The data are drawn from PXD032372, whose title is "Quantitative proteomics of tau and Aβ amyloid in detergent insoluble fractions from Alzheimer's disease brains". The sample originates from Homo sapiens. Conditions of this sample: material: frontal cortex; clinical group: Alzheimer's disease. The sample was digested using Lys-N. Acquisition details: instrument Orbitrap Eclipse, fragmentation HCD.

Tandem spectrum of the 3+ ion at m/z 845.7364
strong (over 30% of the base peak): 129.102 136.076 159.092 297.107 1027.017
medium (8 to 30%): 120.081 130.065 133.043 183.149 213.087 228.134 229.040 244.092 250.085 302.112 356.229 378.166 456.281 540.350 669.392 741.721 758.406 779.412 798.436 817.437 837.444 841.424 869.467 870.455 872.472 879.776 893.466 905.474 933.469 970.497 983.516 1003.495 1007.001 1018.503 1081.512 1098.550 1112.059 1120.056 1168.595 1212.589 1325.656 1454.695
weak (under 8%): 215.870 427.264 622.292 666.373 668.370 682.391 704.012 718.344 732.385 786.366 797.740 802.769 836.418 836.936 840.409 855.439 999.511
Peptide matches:
#1 KVQALEEANNDLENKIQDWYD	0.99
PTMs: none | Molecular formula: C110H167N29O40 | Calculated mass: 2534.1925 Da | Precursor mass error: -2.0 ppm | Share of listed intensity explained: 46% | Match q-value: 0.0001 | Protein's organism: Homo sapiens | Observed mass: 2534.187 Da
Fragment matches:
136.076 → immonium Y
159.092 → immonium W
297.107 → y2
1027.017 → b18++
1212.589 → b11
540.350 → b5
869.467 → b8
798.436 → b7
669.392 → b6
1018.503 → b18-NH3++
1120.056 → b19++
302.112 → int DW
356.229 → b3
228.134 → int VQ
1081.512 → y8
244.092 → int EN
983.516 → b9
1325.656 → b12
905.474 → b16++
1454.695 → b13
427.264 → b4
840.409 → b15-NH3++